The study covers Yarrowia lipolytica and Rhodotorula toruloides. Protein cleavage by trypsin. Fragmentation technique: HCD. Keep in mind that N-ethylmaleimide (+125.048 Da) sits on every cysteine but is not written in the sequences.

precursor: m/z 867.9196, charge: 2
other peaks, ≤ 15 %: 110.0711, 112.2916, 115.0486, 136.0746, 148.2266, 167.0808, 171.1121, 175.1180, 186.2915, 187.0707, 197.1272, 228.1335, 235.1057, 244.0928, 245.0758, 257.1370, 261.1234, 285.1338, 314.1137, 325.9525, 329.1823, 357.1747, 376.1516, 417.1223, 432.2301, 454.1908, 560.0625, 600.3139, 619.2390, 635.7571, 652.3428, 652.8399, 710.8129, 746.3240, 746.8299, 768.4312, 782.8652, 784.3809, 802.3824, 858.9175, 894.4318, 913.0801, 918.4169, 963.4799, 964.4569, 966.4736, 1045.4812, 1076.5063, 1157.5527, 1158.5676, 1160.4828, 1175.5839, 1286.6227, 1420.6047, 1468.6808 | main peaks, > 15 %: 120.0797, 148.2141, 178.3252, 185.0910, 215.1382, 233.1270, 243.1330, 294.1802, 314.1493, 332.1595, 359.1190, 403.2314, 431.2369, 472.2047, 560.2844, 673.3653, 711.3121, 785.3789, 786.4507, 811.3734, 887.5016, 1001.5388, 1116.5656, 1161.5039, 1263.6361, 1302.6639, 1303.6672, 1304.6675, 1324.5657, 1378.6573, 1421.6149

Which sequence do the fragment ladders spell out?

With m/z 867.9196 and charge 2+, the precursor has a neutral mass of 1733.825 Da.

Here is the y series, read from the C-terminus and starting from water plus a proton (19.018):
y2 294.1802: +275.1624 = a mass that would fit F + K
y3 431.2369: +137.0567 = H
y4 560.2844: +129.0475 = E
y5 673.3653: +113.0809 = L/I
y6 786.4507: +113.0854 = L/I
y7 887.5016: +101.0509 = T
y8 1001.5388: +114.0372 = N
y9 1116.5656: +115.0268 = D
y10 1263.6361: +147.0705 = F
y11 1378.6573: +115.0212 = D
Gap from the last y ion to MH+: 356.17 = a gap that this step does not resolve

Reading the b ions from the N-terminus, with a proton (1.007) as the start:
b2 171.1121: +170.1048 = a mass that would fit A + V, or G + L/I
b3 228.1335: +57.0214 = G
b4 357.1747: +129.0412 = E
b5 472.2047: +115.0300 = D

Combined: <170.1048>GEDFDNTLLEH<275.1624>. These steps give only the mass of each gap. Leu and Ile weigh the same, so both are written L.

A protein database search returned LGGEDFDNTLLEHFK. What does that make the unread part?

170.1048 Da is LG, whose residues add up to 170.106.
275.1624 Da is FK, whose residues add up to 275.163.
Calculated mass 1733.826 Da; observed 1733.825 Da.

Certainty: almost certain
Annotation: immonium H (110.0711), immonium F (120.0797), b2 (171.1121), b3 (228.1335), internal GGE (244.0928), y2 (294.1802), a4 (329.1823), b4 (357.1747), internal GGED (359.1190), y3 (431.2369), b5-H2O (454.1908), b5 (472.2047), y4 (560.2844), y5 (673.3653), y6-H2O (768.4312), y13^2 (782.8652), y6 (786.4507), y14^2 (811.3734), precursor-H2O^2 (858.9175), y7 (887.5016), y8 (1001.5388), y9 (1116.5656), b11-H2O (1157.5527), y10 (1263.6361), y11 (1378.6573)